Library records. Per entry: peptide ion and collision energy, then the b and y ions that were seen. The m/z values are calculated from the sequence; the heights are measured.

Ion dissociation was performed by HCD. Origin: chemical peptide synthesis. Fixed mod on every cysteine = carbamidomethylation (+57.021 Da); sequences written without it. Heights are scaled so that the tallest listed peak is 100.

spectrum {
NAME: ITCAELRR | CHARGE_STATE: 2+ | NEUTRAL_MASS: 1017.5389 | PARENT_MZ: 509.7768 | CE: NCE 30
| m/z (Th) | I(rel) | Ion |
| :--- | :--- | :--- |
| 175.119 | 70 | y1 |
| 215.139 | 24 | b2 |
| 287.177 | 2 | y4++ |
| 322.696 | 3 | y5++ |
| 331.220 | 3 | y2 |
| 375.170 | 3 | b3 |
| 402.711 | 46 | y6++ |
| 444.304 | 24 | y3 |
| 446.207 | 2 | b4 |
| 453.235 | 100 | y7++ |
| 573.347 | 7 | y4 |
| 575.249 | 4 | b5 |
| 644.384 | 13 | y5 |
| 804.414 | 31 | y6 |
| 844.435 | 34 | b7 |
| 905.462 | 14 | y7 |
}

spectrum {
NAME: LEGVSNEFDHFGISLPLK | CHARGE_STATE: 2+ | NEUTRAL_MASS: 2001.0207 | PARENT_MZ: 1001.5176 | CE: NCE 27
| m/z (Th) | I(rel) | Ion |
| :--- | :--- | :--- |
| 147.113 | 14 | y1 |
| 243.134 | 15 | b2 |
| 260.197 | 5 | y2 |
| 300.155 | 23 | b3 |
| 357.250 | 100 | y3 |
| 399.224 | 7 | b4 |
| 470.334 | 11 | y4 |
| 486.256 | 2 | b5 |
| 557.366 | 24 | y5 |
| 670.450 | 2 | y6 |
| 723.338 | 1 | b13++ |
| 727.471 | 19 | y7 |
| 729.341 | 8 | b7 |
| 758.893 | 7 | y13++ |
| 766.854 | 3 | b14++ |
| 802.409 | 26 | y14++ |
| 823.396 | 2 | b15++ |
| 851.944 | 5 | y15++ |
| 871.923 | 7 | b16++ |
| 874.540 | 15 | y8 |
| 880.454 | 40 | y16++ |
| 944.976 | 9 | y17++ |
| 991.437 | 7 | b9 |
| 1011.599 | 19 | y9 |
| 1126.625 | 15 | y10 |
| 1128.496 | 9 | b10 |
| 1273.694 | 17 | y11 |
| 1275.564 | 9 | b11 |
| 1332.585 | 2 | b12 |
| 1402.737 | 6 | y12 |
| 1445.670 | 13 | b13 |
| 1532.702 | 7 | b14 |
| 1603.812 | 17 | y14 |
| 1645.786 | 21 | b15 |
}

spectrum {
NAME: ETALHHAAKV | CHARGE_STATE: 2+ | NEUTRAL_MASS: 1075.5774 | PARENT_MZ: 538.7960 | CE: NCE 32
| m/z (Th) | I(rel) | Ion |
| :--- | :--- | :--- |
| 246.181 | 59 | y2 |
| 302.135 | 29 | b3 |
| 317.218 | 36 | y3 |
| 423.751 | 30 | y8++ |
| 474.275 | 32 | y9++ |
| 480.257 | 72 | b9++ |
| 525.314 | 76 | y5 |
| 662.373 | 100 | y6 |
| 689.337 | 30 | b6 |
| 760.374 | 39 | b7 |
| 831.411 | 86 | b8 |
| 846.494 | 51 | y8 |
}

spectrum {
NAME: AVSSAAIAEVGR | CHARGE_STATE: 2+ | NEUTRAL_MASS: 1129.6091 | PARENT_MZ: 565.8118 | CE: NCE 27
| m/z (Th) | I(rel) | Ion |
| :--- | :--- | :--- |
| 171.113 | 72 | b2 |
| 175.119 | 3 | y1 |
| 232.140 | 13 | y2 |
| 258.145 | 19 | b3 |
| 322.690 | 2 | y6++ |
| 331.209 | 15 | y3 |
| 345.177 | 4 | b4 |
| 393.727 | 3 | y8++ |
| 416.214 | 13 | b5 |
| 460.251 | 30 | y4 |
| 480.759 | 6 | y10++ |
| 487.251 | 21 | b6 |
| 530.293 | 2 | y11++ |
| 531.289 | 99 | y5 |
| 600.335 | 8 | b7 |
| 644.373 | 68 | y6 |
| 671.372 | 2 | b8 |
| 715.410 | 90 | y7 |
| 786.447 | 33 | y8 |
| 800.415 | 2 | b9 |
| 873.479 | 26 | y9 |
| 960.511 | 100 | y10 |
}

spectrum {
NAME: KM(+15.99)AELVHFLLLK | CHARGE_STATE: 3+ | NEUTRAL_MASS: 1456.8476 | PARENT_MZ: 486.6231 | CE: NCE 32
| m/z (Th) | I(rel) | Ion |
| :--- | :--- | :--- |
| 147.113 | 70 | y1 |
| 260.197 | 32 | y2 |
| 276.138 | 4 | b2 |
| 347.175 | 1 | b3 |
| 373.281 | 15 | y3 |
| 385.750 | 51 | y6++ |
| 413.218 | 94 | b7++ |
| 435.284 | 5 | y7++ |
| 476.217 | 12 | b4 |
| 486.365 | 22 | y4 |
| 486.752 | 100 | b8++ |
| 491.826 | 7 | y8++ |
| 543.294 | 83 | b9++ |
| 556.347 | 5 | y9++ |
| 589.301 | 26 | b5 |
| 591.866 | 16 | y10++ |
| 599.836 | 26 | b10++ |
| 633.433 | 42 | y5 |
| 656.378 | 4 | b11++ |
| 665.384 | 10 | y11++ |
| 688.370 | 39 | b6 |
| 770.492 | 32 | y6 |
| 825.429 | 7 | b7 |
| 869.561 | 9 | y7 |
| 972.497 | 1 | b8 |
| 982.645 | 4 | y8 |
| 1085.581 | 2 | b9 |
| 1111.687 | 3 | y9 |
}